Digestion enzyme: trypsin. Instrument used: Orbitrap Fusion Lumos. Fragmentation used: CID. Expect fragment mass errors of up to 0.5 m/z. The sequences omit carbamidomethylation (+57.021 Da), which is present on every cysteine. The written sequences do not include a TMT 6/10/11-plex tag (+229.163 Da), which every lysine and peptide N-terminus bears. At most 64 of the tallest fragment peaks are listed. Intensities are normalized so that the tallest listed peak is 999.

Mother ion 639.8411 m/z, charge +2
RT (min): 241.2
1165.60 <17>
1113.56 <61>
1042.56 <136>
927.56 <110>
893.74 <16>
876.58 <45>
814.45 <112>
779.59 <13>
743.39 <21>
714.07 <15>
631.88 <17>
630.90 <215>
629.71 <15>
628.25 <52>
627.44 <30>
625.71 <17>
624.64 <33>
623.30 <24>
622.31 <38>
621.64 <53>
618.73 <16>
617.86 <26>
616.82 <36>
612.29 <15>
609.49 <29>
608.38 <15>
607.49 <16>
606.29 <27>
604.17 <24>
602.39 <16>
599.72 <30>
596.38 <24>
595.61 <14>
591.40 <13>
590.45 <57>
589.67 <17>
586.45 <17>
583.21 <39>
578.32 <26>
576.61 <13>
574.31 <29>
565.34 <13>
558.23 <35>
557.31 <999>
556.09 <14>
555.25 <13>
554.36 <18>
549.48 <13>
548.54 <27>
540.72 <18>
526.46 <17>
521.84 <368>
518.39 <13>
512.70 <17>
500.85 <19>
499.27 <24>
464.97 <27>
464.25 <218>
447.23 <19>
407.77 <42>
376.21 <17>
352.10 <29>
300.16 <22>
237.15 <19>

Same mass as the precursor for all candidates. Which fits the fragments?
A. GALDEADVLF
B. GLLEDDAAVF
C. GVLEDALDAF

Answer: C
Compare the matched b and y ions: 2 for A, 2 for B and 11 for C.

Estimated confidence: 99%
Explained peaks:
352.10 → y3+
499.27 → b3+
628.25 → b4+
743.39 → b5+
814.45 → b6+
927.56 → b7+
1042.56 → b8+
1113.56 → b9+
630.90 → precursor-H2O++